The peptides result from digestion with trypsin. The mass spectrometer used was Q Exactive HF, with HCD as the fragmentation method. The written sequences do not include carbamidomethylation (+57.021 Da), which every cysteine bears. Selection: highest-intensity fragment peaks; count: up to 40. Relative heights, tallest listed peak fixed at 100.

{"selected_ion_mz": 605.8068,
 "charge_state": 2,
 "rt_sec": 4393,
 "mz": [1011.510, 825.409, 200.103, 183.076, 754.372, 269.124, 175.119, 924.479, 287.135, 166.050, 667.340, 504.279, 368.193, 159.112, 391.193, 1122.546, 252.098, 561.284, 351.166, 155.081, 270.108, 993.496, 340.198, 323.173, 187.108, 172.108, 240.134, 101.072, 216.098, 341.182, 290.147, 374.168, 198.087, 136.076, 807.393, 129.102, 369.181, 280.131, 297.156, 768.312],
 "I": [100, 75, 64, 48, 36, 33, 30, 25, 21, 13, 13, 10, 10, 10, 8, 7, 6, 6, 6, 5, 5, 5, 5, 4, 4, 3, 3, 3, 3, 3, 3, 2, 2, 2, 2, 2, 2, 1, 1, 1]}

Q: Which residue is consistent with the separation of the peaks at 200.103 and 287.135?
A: The peaks are 87.032 apart, matching serine (S) with residue mass 87.032.

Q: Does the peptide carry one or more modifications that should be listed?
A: Nope.

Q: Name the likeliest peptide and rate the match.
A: AQSVASYLTDR
Confidence: 0.99

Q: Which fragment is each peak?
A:
* 175.119 = y1
* 290.147 = y2
* 391.193 = y3
* 504.279 = y4
* 667.340 = y5
* 754.372 = y6
* 825.409 = y7
* 924.479 = y8
* 1011.510 = y9
* 200.103 = b2
* 287.135 = b3
* 374.168 = y3-NH3
* 807.393 = y7-H2O
* 993.496 = y9-H2O
* 1122.546 = y10-NH3
* 561.284 = y10-H2O++
* 183.076 = b2-NH3
* 269.124 = b3-H2O
* 270.108 = b3-NH3
* 368.193 = b4-H2O
* 369.181 = b4-NH3
* 172.108 = a2
* 159.112 = internal SV-CO
* 187.108 = internal SV
* 198.087 = internal QS-H2O
* 216.098 = internal QS
* 101.072 = imm Q
* 136.076 = imm Y

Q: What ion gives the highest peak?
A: m/z 1011.510 is labelled y9, which refers to the last 9 residues (SVASYLTDR), charge 1+.

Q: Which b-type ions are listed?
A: b2 and b3.